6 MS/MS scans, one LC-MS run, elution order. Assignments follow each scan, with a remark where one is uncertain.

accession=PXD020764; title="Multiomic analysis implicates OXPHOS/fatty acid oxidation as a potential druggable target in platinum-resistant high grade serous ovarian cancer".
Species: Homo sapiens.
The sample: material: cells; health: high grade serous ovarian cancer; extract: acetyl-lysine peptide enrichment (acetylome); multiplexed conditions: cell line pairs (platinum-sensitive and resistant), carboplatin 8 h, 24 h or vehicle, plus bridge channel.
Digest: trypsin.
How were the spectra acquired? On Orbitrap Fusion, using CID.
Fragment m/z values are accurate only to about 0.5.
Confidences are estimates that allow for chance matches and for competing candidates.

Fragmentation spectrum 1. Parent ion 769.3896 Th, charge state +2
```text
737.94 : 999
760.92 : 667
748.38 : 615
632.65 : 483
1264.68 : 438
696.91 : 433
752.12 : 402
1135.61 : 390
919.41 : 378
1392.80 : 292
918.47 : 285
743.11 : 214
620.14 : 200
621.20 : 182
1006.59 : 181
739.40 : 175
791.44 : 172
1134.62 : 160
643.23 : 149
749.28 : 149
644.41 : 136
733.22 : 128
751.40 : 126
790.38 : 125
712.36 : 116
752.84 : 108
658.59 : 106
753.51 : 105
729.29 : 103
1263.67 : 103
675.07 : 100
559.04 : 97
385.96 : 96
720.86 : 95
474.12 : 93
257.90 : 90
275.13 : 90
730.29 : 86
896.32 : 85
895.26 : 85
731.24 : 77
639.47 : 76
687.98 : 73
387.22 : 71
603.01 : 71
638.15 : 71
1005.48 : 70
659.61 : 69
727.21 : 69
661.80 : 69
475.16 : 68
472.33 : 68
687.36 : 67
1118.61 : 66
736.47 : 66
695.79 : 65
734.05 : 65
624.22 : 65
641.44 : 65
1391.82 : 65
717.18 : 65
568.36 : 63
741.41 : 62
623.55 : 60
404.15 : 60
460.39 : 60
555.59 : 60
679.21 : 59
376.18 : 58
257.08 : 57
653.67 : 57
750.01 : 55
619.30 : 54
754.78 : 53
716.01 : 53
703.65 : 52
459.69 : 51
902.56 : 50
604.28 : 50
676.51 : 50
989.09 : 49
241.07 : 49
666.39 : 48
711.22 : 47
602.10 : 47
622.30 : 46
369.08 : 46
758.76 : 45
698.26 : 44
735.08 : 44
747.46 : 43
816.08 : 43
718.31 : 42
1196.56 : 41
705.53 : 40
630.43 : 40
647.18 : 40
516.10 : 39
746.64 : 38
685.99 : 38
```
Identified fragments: 474.12: y6; 1005.48: y12; 919.41: b8; 1006.59: b9; 1134.62: b11; 902.56: b8-17; 747.46: a6
Leading candidate: (+229.16)-ASSGRSSGSGAGGGGR as its M+1 isotope, probability 50% or other, probability 50%
Observed mass: 1536.765 Da (M+1 peak)

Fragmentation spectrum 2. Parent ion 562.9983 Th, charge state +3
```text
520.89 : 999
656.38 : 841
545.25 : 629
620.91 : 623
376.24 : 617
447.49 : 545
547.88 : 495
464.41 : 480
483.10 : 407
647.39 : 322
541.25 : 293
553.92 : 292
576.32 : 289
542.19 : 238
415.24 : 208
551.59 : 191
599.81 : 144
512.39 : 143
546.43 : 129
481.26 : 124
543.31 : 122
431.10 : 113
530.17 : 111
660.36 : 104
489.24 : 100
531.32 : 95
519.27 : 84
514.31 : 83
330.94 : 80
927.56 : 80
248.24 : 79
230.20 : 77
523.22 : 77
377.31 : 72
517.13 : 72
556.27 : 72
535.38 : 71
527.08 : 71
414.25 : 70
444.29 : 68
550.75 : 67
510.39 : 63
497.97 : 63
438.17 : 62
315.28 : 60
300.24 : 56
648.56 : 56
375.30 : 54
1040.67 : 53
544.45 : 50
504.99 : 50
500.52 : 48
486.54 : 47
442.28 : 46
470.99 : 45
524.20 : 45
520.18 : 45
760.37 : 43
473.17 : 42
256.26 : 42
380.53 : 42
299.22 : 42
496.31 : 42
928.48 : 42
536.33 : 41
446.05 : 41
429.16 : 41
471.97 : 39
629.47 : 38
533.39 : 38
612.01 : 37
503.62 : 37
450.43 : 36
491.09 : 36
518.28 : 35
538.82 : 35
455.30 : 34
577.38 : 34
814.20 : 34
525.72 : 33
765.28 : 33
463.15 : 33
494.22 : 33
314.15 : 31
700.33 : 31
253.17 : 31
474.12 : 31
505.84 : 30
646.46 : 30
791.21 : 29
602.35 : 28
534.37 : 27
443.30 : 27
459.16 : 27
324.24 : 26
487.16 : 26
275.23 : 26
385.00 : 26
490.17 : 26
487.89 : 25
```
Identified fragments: 376.24: y1; 447.49: y2; 576.32: y3; 647.39: y4; 760.37: y5; 530.17: y8^2; 414.25: b2; 700.33: b5; 927.56: b7; 464.41: b7^2; 520.89: b8^2; 620.91: b10^2; 656.38: b11^2; 299.22: a1; 514.31: a3; 377.31: y1+i; 577.38: y3+i; 648.56: y4+i; 928.48: b7+i
Leading candidate: (+229.16)-PSQSANLLAEAK(+229.16), probability 99%
Error: +0.8 ppm
Backbone bonds with an ion: 8 of 11
Observed mass: 1685.973 Da

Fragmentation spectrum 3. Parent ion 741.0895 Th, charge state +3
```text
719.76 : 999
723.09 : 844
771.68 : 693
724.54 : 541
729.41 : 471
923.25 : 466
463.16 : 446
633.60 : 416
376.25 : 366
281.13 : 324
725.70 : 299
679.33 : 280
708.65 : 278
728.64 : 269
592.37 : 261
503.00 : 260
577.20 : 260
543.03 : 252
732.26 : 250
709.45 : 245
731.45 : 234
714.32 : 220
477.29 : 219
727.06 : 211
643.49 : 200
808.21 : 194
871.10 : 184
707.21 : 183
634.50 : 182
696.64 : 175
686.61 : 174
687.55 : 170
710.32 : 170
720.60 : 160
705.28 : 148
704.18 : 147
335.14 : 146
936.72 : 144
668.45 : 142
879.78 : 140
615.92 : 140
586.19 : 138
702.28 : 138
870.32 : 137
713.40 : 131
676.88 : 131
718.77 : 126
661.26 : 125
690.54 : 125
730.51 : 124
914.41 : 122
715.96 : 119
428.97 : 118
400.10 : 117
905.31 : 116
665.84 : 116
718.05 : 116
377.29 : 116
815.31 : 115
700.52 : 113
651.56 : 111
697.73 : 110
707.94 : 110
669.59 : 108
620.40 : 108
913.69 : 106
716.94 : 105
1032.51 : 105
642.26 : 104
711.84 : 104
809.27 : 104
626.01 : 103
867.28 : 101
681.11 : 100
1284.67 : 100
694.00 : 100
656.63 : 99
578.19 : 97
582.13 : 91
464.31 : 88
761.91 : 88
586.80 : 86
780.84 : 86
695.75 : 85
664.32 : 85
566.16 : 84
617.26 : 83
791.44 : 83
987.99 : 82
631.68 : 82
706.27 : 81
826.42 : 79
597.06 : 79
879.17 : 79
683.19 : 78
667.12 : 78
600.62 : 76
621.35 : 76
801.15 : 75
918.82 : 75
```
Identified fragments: 376.25: y1; 463.16: y2; 592.37: y3; 679.33: y4; 808.21: y5; 714.32: b5; 543.03: b8^2; 1284.67: b10; 707.21: b11^2; 771.68: b12^2; 879.78: b14^2; 923.25: b15^2; 1032.51: y7-17; 377.29: y1+i; 464.31: y2+i; 809.27: y5+i
Leading candidate: (+229.16)-SVNIASK(+42.01)LSLQESESK(+229.16) as its M+1 isotope, probability 99%
Backbone bonds with an ion: 8 of 15
Observed mass: 2220.247 Da (M+1 peak)

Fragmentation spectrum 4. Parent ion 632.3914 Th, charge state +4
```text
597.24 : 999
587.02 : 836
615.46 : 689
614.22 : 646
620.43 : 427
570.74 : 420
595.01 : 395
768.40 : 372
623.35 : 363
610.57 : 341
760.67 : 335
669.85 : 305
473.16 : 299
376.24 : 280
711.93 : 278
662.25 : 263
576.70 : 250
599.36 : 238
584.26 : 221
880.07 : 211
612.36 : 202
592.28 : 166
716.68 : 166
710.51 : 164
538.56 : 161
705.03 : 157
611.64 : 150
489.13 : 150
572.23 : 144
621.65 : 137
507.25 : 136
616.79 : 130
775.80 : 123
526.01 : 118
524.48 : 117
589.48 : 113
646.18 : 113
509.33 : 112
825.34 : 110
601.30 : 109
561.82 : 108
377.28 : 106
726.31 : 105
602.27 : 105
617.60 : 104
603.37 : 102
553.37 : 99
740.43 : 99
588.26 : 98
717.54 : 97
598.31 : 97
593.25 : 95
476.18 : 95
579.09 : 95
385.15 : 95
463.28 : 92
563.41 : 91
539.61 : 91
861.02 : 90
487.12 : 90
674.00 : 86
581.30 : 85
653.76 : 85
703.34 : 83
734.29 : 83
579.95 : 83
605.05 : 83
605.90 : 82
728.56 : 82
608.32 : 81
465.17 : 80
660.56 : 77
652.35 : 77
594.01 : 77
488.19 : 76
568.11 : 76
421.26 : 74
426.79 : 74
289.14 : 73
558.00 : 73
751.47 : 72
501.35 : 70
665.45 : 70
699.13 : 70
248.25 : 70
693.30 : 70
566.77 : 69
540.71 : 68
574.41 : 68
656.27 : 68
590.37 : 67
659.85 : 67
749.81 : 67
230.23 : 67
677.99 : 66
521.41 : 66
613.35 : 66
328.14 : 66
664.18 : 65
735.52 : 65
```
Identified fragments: 376.24: y1; 473.16: y2; 768.40: y5; 669.85: y9^2; 595.01: b8^2; 880.07: b12^2; 734.29: b4 or y16^3
Leading candidate: (+229.16)-PIFFNLNIAAAK(+229.16)PTPPK(+229.16), probability 99%
Error: +0.9 ppm
Backbone bonds with an ion: 4 of 16
Observed mass: 2525.536 Da

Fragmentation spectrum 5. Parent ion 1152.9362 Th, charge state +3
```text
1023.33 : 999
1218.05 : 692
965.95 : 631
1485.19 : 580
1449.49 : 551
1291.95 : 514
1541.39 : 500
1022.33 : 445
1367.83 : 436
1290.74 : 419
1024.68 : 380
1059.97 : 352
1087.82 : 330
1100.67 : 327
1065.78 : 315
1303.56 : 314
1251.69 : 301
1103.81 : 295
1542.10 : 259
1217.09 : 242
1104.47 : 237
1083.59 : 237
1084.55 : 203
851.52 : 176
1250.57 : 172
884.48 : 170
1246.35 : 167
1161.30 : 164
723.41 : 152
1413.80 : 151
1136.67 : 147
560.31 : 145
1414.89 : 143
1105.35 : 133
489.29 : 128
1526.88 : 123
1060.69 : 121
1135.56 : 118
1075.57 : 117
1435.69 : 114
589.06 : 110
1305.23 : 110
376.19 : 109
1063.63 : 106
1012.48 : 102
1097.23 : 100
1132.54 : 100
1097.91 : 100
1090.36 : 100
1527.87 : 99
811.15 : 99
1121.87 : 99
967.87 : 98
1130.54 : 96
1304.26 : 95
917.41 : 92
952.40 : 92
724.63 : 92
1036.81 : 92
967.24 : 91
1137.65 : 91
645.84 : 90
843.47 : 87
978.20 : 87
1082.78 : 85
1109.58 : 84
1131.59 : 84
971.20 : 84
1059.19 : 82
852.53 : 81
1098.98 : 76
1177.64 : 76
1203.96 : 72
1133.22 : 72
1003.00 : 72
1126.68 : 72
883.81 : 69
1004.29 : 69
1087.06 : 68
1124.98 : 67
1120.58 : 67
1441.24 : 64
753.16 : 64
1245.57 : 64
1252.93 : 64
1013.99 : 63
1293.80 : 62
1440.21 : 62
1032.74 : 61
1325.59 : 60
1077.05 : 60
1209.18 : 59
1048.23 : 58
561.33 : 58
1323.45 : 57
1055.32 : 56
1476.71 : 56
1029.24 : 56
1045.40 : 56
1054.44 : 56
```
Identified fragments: 376.19: y1; 489.29: y2; 560.31: y3; 723.41: y4; 851.52: y5; 1023.33: y7; 1136.67: y8; 1250.57: y9; 1526.88: y11; 1083.59: y16^2; 843.47: b5; 1063.63: b7; 884.48: b13^2; 965.95: b14^2; 1022.33: b15^2; 1104.47: b16^2; 1161.30: b17^2; 1218.05: b18^2; 1246.35: b19^2; 1303.56: b20^2; 1367.83: b21^2; 1449.49: b22^2; 1485.19: b23^2; 1541.39: b24^2; 1045.40: b7-18; 1440.21: b22-18^2; 1413.80: y10 or y22^2; 561.33: y3+i; 852.53: y5+i; 1137.65: y8+i; 1527.87: y11+i
Leading candidate: (+229.16)-THYIVGYN(+0.98)LPSYEYLYNLGDQYALK(+229.16), probability 35% or (+229.16)-THYIVGYNLPSYEYLYN(+0.98)LGDQYALK(+229.16), probability 10% or (+229.16)-THYIVGYNLPSYEYLYNLGDQ(+0.98)YALK(+229.16), probability 5% or other, probability 50%
Observed mass: 3455.787 Da

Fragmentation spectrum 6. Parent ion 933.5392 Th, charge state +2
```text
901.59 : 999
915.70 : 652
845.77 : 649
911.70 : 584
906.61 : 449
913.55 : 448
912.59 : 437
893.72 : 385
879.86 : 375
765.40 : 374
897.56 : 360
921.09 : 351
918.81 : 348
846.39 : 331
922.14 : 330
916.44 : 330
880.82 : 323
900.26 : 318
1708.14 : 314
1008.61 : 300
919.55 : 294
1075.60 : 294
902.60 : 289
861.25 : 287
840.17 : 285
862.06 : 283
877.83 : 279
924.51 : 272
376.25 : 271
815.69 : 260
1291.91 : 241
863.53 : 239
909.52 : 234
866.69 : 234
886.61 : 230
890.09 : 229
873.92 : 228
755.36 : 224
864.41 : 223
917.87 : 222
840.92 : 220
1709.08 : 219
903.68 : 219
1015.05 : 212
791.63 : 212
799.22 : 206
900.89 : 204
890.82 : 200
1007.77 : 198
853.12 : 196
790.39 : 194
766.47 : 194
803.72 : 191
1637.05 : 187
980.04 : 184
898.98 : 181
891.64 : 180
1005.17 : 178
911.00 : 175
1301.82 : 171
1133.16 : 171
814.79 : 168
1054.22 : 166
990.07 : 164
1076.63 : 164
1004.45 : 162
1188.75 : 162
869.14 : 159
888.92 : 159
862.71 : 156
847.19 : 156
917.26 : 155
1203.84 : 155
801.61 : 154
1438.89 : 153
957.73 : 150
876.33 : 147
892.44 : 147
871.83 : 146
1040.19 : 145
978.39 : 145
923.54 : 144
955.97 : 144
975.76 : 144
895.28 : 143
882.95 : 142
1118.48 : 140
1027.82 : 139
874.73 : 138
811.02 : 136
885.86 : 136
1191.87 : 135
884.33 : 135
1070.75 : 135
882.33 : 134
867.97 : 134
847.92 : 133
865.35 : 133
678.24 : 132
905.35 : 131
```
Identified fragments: 678.24: y5; 791.63: y6; 862.71: y7; 975.76: y8; 1291.91: y11; 1438.89: y12; 790.39: b5; 1004.45: b7; 1075.60: b8; 1188.75: b9; 1301.82: b10; 863.53: a6; 924.51: prec-18^2
Leading candidate: (+229.16)-PTFSQTIALLNIYR, probability 85% or other, probability 15%
Error: +1.3 ppm
Backbone bonds with an ion: 8 of 13
Observed mass: 1865.064 Da